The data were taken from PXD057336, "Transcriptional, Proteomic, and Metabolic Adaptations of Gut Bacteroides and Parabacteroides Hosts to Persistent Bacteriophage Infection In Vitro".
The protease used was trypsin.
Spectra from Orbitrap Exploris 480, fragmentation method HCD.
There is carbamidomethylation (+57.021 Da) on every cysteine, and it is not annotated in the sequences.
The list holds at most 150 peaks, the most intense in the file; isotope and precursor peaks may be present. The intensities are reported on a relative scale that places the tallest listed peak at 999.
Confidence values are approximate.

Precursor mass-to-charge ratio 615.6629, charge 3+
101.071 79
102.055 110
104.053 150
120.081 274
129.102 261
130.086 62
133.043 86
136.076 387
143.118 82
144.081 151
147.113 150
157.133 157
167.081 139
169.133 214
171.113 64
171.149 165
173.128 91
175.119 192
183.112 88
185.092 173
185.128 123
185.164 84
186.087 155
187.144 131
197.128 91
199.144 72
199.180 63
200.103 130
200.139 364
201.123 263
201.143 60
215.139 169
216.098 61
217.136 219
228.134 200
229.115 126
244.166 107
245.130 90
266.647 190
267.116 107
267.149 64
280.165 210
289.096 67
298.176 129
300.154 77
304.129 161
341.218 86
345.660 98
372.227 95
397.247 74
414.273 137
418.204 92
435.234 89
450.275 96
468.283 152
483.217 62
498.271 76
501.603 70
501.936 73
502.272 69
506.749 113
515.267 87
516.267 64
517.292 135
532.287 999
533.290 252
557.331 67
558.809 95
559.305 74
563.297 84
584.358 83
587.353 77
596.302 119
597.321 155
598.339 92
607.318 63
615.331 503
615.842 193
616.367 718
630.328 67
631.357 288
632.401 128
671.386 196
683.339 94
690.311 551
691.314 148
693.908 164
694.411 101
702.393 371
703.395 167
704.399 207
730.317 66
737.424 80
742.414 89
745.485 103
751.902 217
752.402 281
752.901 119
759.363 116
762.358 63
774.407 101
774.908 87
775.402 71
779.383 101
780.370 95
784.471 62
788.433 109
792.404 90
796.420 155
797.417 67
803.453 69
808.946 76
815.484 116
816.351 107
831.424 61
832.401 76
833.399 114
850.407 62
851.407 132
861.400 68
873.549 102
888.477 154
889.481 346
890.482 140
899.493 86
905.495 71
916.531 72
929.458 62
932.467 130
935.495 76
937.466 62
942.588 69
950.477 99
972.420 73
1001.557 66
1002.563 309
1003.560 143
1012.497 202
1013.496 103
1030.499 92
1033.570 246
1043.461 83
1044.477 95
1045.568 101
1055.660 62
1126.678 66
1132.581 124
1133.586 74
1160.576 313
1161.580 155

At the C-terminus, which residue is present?
Arginine, R.

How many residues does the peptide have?
Residue count: 17.

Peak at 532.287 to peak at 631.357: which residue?
The peaks are 99.070 apart, matching valine (V) with residue mass 99.068.

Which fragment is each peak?
y(1) 175.12, y(3) 435.23, y(4) 532.29, y(4)²⁺ 266.65, y(5) 631.36, y(6) 702.39, y(7) 815.48, y(8) 916.53, b(2) 215.14, b(9) 929.46, b(10) 1030.50, y(3)-NH3 418.20, y(8)-NH3 899.49, b(2)-H2O 197.13, b(10)-H2O 1012.50, a(2) 187.14, internal-EGL 300.15, Imm-E 102.06, Imm-Y 136.08, y(4)²⁺ 13C 267.15, y(4) 13C 533.29, y(6) 13C 703.40, b(10)-H2O 13C 1013.50

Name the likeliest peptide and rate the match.
ITNETAEGLTLAVPPYR
Probability correct: 0.99
Likely co-fragmented peptide: MKQELEPGMVFALEPK [z=3] - y(1) 147.11, y(2) 244.17, y(5) 557.33, b(5) 630.33, y(6) 704.40, b(9) 1044.48